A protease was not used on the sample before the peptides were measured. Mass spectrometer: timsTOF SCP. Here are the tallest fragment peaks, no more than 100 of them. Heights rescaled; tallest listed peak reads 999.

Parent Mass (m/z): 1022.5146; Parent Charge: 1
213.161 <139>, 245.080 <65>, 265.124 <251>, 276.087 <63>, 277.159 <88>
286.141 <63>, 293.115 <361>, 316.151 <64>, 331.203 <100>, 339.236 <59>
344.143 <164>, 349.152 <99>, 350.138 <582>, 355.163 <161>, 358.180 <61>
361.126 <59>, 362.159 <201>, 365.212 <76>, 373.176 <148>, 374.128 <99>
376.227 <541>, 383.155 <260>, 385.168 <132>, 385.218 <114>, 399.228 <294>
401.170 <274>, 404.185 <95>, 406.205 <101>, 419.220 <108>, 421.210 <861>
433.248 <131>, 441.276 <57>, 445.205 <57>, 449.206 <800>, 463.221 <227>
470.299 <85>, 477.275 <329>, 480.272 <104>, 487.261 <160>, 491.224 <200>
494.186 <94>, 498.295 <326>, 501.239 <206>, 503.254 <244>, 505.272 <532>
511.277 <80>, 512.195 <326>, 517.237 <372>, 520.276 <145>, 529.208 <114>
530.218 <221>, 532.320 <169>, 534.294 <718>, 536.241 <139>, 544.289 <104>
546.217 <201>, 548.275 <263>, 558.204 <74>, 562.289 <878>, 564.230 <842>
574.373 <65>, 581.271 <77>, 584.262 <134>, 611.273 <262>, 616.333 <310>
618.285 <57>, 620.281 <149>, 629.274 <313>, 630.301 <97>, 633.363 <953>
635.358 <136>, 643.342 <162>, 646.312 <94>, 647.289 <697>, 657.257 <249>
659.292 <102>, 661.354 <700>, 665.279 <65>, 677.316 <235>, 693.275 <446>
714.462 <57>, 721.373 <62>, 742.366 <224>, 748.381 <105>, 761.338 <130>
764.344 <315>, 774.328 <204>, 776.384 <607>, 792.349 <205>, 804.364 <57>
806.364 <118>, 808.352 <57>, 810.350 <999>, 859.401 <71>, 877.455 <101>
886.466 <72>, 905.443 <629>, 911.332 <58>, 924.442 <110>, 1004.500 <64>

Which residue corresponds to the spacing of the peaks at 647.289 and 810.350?
Here the gap is 163.061, a match for tyrosine (Y) with its residue mass of 163.063.

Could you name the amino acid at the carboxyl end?
V, valine.

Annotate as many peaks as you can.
[(362.159, "y_3+"), (647.289, "y_6+"), (810.350, "y_7+"), (213.161, "b_2+"), (376.227, "b_3+"), (505.272, "b_4+"), (562.289, "b_5+"), (661.354, "b_6+"), (776.384, "b_7+"), (905.443, "b_8+"), (344.143, "y_3-H2O+"), (629.274, "y_6-H2O+"), (792.349, "y_7-H2O+"), (487.261, "b_4-H2O+"), (544.289, "b_5-H2O+"), (643.342, "b_6-H2O+"), (477.275, "a_4+"), (534.294, "a_5+"), (633.363, "a_6+"), (748.381, "a_7+"), (1004.500, "prec-H2O+"), (286.141, "internal EGV"), (350.138, "internal YEG"), (401.170, "internal EGVD"), (406.205, "internal LYE"), (449.206, "internal YEGV"), (463.221, "internal LYEG")]

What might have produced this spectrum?
VLYEGVDEV, 0.99

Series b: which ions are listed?
b2, b3, b4, b5, b6, b7 and b8.

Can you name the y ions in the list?
y3, y6 and y7.

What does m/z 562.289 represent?
The identity of the m/z 562.289 peak is b_5+: the first 5 residues (VLYEG), charge 1+.